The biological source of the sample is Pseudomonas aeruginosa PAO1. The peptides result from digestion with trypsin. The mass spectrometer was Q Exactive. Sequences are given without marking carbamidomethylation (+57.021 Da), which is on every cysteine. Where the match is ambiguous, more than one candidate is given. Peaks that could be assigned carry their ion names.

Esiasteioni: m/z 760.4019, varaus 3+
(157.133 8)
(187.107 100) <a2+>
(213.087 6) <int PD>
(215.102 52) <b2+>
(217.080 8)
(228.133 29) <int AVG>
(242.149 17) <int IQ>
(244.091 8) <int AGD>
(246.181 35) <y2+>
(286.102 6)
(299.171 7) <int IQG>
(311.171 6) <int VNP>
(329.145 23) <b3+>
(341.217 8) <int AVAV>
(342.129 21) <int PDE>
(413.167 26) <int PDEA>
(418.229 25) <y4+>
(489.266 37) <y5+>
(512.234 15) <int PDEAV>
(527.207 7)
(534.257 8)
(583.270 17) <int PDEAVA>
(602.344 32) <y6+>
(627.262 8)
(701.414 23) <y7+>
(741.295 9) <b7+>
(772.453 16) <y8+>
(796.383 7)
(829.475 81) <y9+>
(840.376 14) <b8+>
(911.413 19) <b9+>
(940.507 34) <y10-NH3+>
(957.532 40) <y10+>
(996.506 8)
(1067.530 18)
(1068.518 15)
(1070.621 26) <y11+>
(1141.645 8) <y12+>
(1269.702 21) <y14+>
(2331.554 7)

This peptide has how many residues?
It contains 24 residues.

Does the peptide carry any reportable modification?
None to report.

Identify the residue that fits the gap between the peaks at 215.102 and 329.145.
They sit 114.043 apart, and that matches asparagine (N) (residue mass 114.043).

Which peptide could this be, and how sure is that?
DVNPDEAVAVGAAIQGAVLAGDVK, 0.99

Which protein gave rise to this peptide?
Chaperone protein DnaK (dnaK, Q9HV43), residues 364 to 387.

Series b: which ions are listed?
b2, b3, b7, b8 and b9.

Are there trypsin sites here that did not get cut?
None.

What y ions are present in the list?
y2, y4, y5, y6, y7, y8, y9, y10, y11, y12 and y14.